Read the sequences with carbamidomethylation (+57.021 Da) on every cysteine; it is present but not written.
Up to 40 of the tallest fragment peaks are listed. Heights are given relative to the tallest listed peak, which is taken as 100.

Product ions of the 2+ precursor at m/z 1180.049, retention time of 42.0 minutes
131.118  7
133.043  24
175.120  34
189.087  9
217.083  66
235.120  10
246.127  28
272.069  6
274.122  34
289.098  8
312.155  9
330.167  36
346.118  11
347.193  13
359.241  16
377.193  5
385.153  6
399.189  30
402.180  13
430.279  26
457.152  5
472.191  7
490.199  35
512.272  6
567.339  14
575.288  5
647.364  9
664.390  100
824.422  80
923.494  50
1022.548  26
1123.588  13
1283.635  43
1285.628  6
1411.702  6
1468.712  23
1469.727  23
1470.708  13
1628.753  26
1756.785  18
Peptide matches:
#1 SELCIQCGQCTVVCPHAAIR: confident, 99%
Monoisotopic mass: 2358.0701 Da
Matched intensity: 88%
Backbone bonds with an ion: 16 of 19
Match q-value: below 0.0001
From protein: Pyruvate:ferredoxin (Flavodoxin) oxidoreductase (HMPREF9195_00206, A0AA87NRN2)
Residues: 693-712
Neutral mass: 2358.083 Da
What each peak is: 133.04 C(cam) immonium | 175.12 y1 | 189.09 a2 | 217.08 b2 | 235.12 internal PH | 246.13 internal LC-CO | 274.12 internal LC | 289.10 internal QC | 312.16 b3-H2O | 330.17 b3 | 346.12 internal QCG | 359.24 y3 | 377.19 internal PHAA | 402.18 internal CIQ | 430.28 y4 | 472.19 b4-H2O | 490.20 b4 | 567.34 y5 | 647.36 y6-NH3 | 664.39 y6 | 824.42 y7 | 923.49 y8 | 1022.55 y9 | 1283.64 y11 | 1411.70 y12 | 1468.71 y13 | 1469.73 y13 iso1 | 1628.75 y14 | 1756.79 y15

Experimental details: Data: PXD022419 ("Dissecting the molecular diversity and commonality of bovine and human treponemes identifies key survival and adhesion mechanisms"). Recorded for this sample: material: cell pellet. Proteolysis was carried out with trypsin. The mass spectrometer used for acquisition was Q Exactive.